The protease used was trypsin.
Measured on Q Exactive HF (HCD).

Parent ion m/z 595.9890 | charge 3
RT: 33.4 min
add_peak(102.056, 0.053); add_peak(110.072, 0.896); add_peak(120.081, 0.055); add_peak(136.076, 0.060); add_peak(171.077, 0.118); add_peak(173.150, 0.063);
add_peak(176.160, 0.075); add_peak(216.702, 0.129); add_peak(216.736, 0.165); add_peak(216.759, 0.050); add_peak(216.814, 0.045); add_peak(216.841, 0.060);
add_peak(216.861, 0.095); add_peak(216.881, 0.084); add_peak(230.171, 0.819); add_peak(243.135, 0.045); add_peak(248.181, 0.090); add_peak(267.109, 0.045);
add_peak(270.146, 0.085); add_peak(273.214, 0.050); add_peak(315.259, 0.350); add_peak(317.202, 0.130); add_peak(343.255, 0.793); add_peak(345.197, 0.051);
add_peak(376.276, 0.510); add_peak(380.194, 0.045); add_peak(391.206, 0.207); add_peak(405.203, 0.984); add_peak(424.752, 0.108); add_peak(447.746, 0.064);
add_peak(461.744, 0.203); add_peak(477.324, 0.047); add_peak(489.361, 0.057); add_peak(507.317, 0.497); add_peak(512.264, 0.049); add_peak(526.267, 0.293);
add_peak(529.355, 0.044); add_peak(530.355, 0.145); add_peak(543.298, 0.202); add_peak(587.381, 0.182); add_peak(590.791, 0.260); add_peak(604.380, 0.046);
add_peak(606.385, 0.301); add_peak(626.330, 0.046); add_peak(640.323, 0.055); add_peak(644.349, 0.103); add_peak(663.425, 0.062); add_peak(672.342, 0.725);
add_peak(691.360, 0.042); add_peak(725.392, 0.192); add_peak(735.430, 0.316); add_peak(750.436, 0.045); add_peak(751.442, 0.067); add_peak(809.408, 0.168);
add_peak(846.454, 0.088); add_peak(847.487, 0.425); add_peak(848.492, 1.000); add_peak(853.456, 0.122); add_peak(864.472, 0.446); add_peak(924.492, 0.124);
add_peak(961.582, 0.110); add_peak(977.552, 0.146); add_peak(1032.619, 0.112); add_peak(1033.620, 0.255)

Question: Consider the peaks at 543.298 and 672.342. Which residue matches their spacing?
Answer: The difference is 129.044, which corresponds to glutamate (E), residue mass 129.043.

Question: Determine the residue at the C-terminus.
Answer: Lysine, symbol K.

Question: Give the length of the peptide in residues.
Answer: The peptide has 11 residues.

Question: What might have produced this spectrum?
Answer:
- (tmt)-SPEEHLEEVMK(tmt): 99%

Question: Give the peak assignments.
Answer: 102.056: imm E, 110.072: imm H, 230.171: whole tag, 243.135: internal-LE, 267.109: internal-EH, 317.202: b1, 376.276: y1, 380.194: internal-EHL, 405.203: b5++, 461.744: b6++, 507.317: y2, 526.267: b7++, 543.298: b3, 590.791: b8++, 606.385: y3, 640.323: b9++, 644.349: a4, 672.342: b4, 735.430: y4, 846.454: y5-H2O, 864.472: y5, 977.552: y6

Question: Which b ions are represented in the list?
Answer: b1, b3, b4, b5, b6, b7, b8 and b9.

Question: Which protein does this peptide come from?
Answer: Tyrosine-protein kinase BAZ1B (Baz1b, A6J0E2), residues 360 to 370.

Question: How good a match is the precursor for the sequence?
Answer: The deviation from the calculated m/z of 595.9868 is +3.8 ppm.